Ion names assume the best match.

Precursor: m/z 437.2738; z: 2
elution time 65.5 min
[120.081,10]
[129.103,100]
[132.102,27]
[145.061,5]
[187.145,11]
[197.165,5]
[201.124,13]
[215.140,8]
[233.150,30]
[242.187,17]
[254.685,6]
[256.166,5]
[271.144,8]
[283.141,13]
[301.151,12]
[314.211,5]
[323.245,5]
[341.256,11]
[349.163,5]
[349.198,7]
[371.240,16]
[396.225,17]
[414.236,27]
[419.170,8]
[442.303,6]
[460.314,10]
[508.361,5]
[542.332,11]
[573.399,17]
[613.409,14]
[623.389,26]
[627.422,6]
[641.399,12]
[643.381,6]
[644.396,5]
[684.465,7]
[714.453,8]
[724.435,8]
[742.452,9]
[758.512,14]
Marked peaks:
y1	132.10
a2	145.06
int VT	201.12
y2-H2O	215.14
y2	233.15
int KL	242.19
b3-H2O	283.14
b3	301.15
y3-H2O	314.21
int LKV	341.26
b4-H2O	396.23
b4	414.24
y4-H2O	442.30
y4	460.31
b5	542.33
y5	573.40
a6	613.41
b6-H2O	623.39
b6	641.40
y6-NH3	684.47
a7	714.45
b7-H2O	724.44
b7	742.45
y7	758.51
Call: DGKLKVTL
Match confidence: very high
PTMs: none
Formula: C39H72N10O12
Calculated mass: 872.5331 Da
Precursor error: -0.1 ppm
Bond coverage: 6 of 7
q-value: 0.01
Protein's organism: Homo sapiens
Measured neutral mass: 872.533 Da

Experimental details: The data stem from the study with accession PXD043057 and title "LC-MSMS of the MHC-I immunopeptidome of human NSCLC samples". The sample under study is from Homo sapiens. Conditions of this sample: material: lung tumor tissue; clinical group: non-small cell lung carcinoma; extract: MHC class I immunoprecipitation (W6/32), eluted peptides. There was no protease digestion in this experiment. Measurements were performed with orbitrap as the instrument.